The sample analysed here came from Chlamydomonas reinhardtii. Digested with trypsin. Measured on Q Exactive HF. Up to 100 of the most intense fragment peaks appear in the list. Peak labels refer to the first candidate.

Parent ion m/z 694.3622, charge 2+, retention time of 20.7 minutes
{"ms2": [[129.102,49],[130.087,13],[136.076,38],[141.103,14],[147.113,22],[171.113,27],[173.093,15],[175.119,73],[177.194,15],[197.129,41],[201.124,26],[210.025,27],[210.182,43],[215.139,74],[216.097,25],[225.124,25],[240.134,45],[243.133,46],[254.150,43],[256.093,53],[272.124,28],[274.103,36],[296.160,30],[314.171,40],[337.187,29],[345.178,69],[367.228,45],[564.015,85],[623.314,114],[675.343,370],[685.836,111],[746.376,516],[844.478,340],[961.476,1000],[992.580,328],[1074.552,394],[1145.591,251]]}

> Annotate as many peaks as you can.
175.119 is y1+ | 675.343 is y6+ | 746.376 is y7+ | 961.476 is y9+ | 1074.552 is y10+ | 1145.591 is y11+ | 243.133 is b2+ | 314.171 is b3+ | 225.124 is b2-H2O+ | 296.160 is b3-H2O+ | 215.139 is a2+ | 201.124 is internal LS | 216.097 is internal SQ

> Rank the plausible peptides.
1) EIALSQAGTINDR [0.99]

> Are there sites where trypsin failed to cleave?
No site was missed.